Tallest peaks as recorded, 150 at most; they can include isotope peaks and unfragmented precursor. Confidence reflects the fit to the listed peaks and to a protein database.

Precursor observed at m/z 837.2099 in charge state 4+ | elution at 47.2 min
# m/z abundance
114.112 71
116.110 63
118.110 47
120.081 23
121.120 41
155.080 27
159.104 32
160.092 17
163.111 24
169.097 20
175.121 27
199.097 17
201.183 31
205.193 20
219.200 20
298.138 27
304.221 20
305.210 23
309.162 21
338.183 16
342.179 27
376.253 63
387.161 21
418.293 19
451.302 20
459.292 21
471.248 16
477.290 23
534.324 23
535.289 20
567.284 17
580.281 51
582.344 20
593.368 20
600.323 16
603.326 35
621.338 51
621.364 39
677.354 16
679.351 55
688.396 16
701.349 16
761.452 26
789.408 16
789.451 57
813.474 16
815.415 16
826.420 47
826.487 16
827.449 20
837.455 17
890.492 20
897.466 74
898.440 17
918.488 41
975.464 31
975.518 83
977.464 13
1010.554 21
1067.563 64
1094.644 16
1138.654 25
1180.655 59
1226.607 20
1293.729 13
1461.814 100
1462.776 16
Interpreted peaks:
mz,ion
175.121,y1
338.183,y2
580.281,y4
679.351,y5
826.420,y6
897.466,y7
1010.554,y8
1067.563,y9
1180.655,y10
1293.729,y11
1461.814,y13
376.253,b1
477.290,b2
534.324,b3
621.364,b4
789.451,b6
918.488,b7
975.518,b8
459.292,b2-H2O
761.452,a6
890.492,a7
155.080,int(GP)
169.097,int(PA)
342.179,int(VNQ)
114.112,tag reporter
116.110,tag reporter
118.110,tag reporter
121.120,tag reporter
Proposed sequence: [+304.2054]-ATGSPAEGPPGPEK[+304.2054]PALLGLAFVNQYR (very high)
Mods: an iTRAQ 8-plex tag on the N-terminus and an iTRAQ 8-plex tag on K14
Formula: C138[13C]14H241N39[15N]2O43
Mass error: -7.1 ppm
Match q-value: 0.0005
Taxon: Felis catus
Observed mass: 3344.810 Da

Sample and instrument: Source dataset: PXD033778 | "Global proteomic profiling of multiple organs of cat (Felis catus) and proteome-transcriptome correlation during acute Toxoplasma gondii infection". Origin (species): Felis catus. Experimental condition: time: 7 days post-infection. Proteolytic enzyme: trypsin. Spectra from TripleTOF 5600.